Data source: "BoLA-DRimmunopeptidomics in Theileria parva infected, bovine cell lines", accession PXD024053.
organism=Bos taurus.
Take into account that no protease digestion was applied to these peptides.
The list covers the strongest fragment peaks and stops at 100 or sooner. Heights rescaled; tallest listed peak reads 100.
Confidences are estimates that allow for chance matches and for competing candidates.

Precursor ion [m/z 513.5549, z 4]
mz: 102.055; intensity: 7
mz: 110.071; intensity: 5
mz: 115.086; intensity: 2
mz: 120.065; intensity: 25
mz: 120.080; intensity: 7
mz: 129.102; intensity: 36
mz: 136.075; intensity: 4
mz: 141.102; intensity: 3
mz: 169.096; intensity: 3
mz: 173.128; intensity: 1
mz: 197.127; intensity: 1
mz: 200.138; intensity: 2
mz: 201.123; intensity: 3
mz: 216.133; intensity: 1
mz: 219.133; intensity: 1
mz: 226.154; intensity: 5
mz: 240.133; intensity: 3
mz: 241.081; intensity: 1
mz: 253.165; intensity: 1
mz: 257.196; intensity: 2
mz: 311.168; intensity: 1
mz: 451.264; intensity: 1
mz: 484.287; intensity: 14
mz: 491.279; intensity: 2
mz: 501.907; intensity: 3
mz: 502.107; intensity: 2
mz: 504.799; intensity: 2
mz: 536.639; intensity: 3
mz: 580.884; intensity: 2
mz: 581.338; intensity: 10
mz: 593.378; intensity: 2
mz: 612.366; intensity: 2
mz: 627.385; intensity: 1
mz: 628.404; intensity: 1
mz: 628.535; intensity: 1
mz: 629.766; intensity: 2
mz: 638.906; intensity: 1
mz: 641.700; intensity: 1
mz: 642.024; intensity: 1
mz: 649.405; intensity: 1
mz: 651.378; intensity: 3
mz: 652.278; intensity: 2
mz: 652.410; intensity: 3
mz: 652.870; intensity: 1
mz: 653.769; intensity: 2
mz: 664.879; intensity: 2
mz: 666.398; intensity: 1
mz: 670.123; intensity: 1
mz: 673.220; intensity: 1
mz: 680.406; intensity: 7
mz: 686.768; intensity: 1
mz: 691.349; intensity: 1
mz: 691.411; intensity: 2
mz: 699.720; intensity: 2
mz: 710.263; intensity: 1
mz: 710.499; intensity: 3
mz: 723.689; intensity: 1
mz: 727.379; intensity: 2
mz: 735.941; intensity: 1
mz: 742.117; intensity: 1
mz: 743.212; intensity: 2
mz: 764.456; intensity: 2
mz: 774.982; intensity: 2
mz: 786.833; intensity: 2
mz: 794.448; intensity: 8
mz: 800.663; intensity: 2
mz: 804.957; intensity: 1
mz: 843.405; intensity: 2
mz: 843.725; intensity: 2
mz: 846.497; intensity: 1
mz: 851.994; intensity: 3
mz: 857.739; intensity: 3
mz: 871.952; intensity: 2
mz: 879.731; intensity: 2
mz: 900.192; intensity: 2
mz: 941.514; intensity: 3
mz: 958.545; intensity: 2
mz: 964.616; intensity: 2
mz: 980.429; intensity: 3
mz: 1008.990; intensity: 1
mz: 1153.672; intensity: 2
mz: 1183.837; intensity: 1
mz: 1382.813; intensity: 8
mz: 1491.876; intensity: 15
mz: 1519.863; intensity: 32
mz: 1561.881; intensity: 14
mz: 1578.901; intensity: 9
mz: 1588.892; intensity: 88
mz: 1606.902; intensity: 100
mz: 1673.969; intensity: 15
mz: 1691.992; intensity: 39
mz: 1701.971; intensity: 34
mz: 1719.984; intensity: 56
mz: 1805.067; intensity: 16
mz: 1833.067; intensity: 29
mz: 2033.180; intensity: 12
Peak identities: 102.055 -> y1-H2O, 110.071 -> H immonium, 120.065 -> y1, 120.080 -> F immonium, 197.127 -> internal PV, 201.123 -> y2-H2O, 219.133 -> y2, 253.165 -> b2-NH3, 311.168 -> internal PVN, 451.264 -> internal LLSH, 484.287 -> b4, 581.338 -> b5, 651.378 -> y6-H2O, 652.410 -> a6, 680.406 -> b6, 735.941 -> y13++, 794.448 -> b7, 941.514 -> b8, 1382.813 -> b12, 1491.876 -> a13, 1519.863 -> b13, 1578.901 -> a14, 1588.892 -> b14-H2O, 1606.902 -> b14, 1691.992 -> a15, 1701.971 -> b15-H2O, 1719.984 -> b15, 1805.067 -> a16, 1833.067 -> b16
Best candidate: LRVDPVNFKLLSHSLLVT
Reliability: near certain, 99%
Modified residues: none; Theoretical neutral mass: 2050.1939 Da; Precursor error: -1.7 ppm; Intensity explained: 73%; Observed mass: 2050.190 Da